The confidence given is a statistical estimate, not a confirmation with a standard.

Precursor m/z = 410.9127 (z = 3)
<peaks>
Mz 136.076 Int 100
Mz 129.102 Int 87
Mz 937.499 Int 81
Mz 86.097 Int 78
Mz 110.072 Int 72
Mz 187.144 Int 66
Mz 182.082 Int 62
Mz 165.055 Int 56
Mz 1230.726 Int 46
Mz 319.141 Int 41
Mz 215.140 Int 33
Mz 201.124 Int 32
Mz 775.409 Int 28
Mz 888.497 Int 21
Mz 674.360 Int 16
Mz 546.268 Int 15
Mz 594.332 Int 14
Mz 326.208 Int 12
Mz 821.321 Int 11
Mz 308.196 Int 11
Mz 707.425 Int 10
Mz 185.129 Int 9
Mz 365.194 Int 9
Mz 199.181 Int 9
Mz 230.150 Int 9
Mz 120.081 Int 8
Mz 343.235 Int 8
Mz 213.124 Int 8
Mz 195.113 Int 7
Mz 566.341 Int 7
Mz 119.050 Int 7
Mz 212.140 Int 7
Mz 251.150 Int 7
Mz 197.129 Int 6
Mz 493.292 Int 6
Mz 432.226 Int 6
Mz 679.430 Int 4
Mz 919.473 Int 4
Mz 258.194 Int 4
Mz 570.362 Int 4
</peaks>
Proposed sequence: KTIITKNLHY (prob. 99%)
Mods: none
Precursor error: +2.5 ppm
Explained intensity: 64%
Bond coverage: 8 of 9
Measured neutral mass: 1229.716 Da
Ion assignments:
ion	m/z
imm(L/I)	86.10
imm(H)	110.07
imm(Y)	136.08
y1+	182.08
int(TI-CO)	187.14
int(TI-H2O)	197.13
b2-H2O+	212.14
b2-NH3+	213.12
int(TI)	215.14
b2+	230.15
int(LH)	251.15
y2+	319.14
b3-NH3+	326.21
b3+	343.24
int(NLH)	365.19
y3+	432.23
int(KNLH)	493.29
y4+	546.27
y5+	674.36
y6+	775.41
y7+	888.50
p+	1230.73

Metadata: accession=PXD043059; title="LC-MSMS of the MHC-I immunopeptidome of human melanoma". Sample origin: Homo sapiens. The sample: extract: MHC class I immunoprecipitated peptides. Peptides analyzed as is, no protease digest. Instrument used: orbitrap.